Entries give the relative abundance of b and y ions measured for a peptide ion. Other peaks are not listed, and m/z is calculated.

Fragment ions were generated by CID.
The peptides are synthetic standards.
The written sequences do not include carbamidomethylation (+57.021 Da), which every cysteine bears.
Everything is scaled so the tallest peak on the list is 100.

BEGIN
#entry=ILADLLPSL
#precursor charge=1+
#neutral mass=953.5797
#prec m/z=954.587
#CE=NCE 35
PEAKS
298.213 = 1 b3
316.187 = 3 y3
413.239 = 12 b4
429.271 = 8 y4
526.324 = 42 b5
542.355 = 1 y5
639.408 = 100 b6
657.382 = 1 y6
728.419 = 2 y7
736.460 = 3 b7
823.492 = 7 b8
841.503 = 2 y8
END

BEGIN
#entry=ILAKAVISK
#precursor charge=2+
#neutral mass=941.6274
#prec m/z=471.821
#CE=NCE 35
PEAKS
147.113 = 3 y1
213.657 = 1 b4²⁺
227.175 = 23 b2
234.145 = 10 y2
249.176 = 1 b5²⁺
259.171 = 1 y5²⁺
298.213 = 4 b3
323.218 = 2 y6²⁺
347.229 = 5 y3
355.252 = 1 b7²⁺
358.737 = 30 y7²⁺
398.768 = 1 b8²⁺
415.279 = 52 y8²⁺
426.307 = 2 b4
446.297 = 5 y4
497.345 = 2 b5
517.334 = 24 y5
596.413 = 7 b6
645.429 = 18 y6
709.497 = 14 b7
716.466 = 100 y7
796.529 = 8 b8
829.551 = 7 y8
END

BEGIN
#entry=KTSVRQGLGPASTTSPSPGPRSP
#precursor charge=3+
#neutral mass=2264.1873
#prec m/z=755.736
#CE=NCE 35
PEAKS
230.150 = 1 b2
257.143 = 1 y5²⁺
305.669 = 6 y6²⁺
317.182 = 1 b3
349.185 = 1 y7²⁺
359.204 = 1 y3
379.219 = 1 b7²⁺
397.711 = 7 y8²⁺
416.250 = 1 b4
435.761 = 2 b8²⁺
441.227 = 2 y9²⁺
456.257 = 5 y4
464.272 = 2 b9²⁺
512.799 = 3 b10²⁺
513.278 = 6 y5
542.275 = 1 y11²⁺
548.317 = 16 b11²⁺
572.352 = 4 b5
591.833 = 7 b12²⁺
610.331 = 41 y6
621.310 = 1 y13²⁺
642.357 = 16 b13²⁺
669.836 = 11 y14²⁺
692.881 = 20 b14²⁺
697.363 = 12 y7
698.347 = 10 y15²⁺
700.410 = 7 b6
736.397 = 47 b15²⁺
783.400 = 1 y17²⁺
784.923 = 2 b16²⁺
794.416 = 100 y8
828.439 = 22 b17²⁺
847.429 = 2 y18²⁺
870.516 = 12 b8
876.966 = 2 b18²⁺
881.448 = 43 y9
905.476 = 3 b19²⁺
925.479 = 7 y19²⁺
927.537 = 12 b9
954.003 = 2 b20²⁺
975.014 = 5 y20²⁺
982.495 = 29 y10
1018.530 = 40 y21²⁺
1024.590 = 1 b10
1032.053 = 2 b21²⁺
1069.053 = 75 y22²⁺
1075.569 = 2 b22²⁺
1083.543 = 13 y11
1095.627 = 5 b11
1170.575 = 11 y12
1182.659 = 2 b12
1241.612 = 1 y13
1283.707 = 1 b13
1338.665 = 2 y14
1384.754 = 1 b14
1395.686 = 2 y15
1471.786 = 2 b15
1508.770 = 1 y16
1565.792 = 1 y17
1655.871 = 1 b17
END

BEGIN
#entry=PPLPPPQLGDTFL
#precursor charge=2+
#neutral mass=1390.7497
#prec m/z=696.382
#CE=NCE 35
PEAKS
279.170 = 30 y2
308.197 = 66 b3
380.218 = 6 y3
405.250 = 5 b4
495.245 = 7 y4
502.302 = 12 b5
552.266 = 28 y5
599.355 = 6 b6
665.350 = 46 y6
727.414 = 42 b7
793.409 = 2 y7
840.498 = 49 b8
890.462 = 8 y8
897.519 = 11 b9
987.515 = 8 y9
1012.546 = 23 b10
1084.567 = 100 y10
1113.594 = 80 b11
1260.662 = 6 b12
1294.704 = 1 y12
END

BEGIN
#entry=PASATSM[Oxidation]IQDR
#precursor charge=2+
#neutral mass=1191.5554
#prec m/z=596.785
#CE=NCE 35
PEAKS
169.097 = 4 b2
175.119 = 8 y1
256.129 = 15 b3
290.146 = 23 y2
327.166 = 15 b4
383.182 = 2 y6²⁺
418.204 = 33 y3
428.214 = 15 b5
433.705 = 7 y7²⁺
469.224 = 3 y8²⁺
512.740 = 13 y9²⁺
515.246 = 7 b6
531.289 = 32 y4
548.259 = 8 y10²⁺
662.281 = 7 b7
678.324 = 23 y5
765.356 = 71 y6
775.365 = 13 b8
866.404 = 83 y7
903.424 = 19 b9
937.441 = 28 y8
1018.451 = 31 b10
1024.473 = 100 y9
1095.510 = 17 y10
END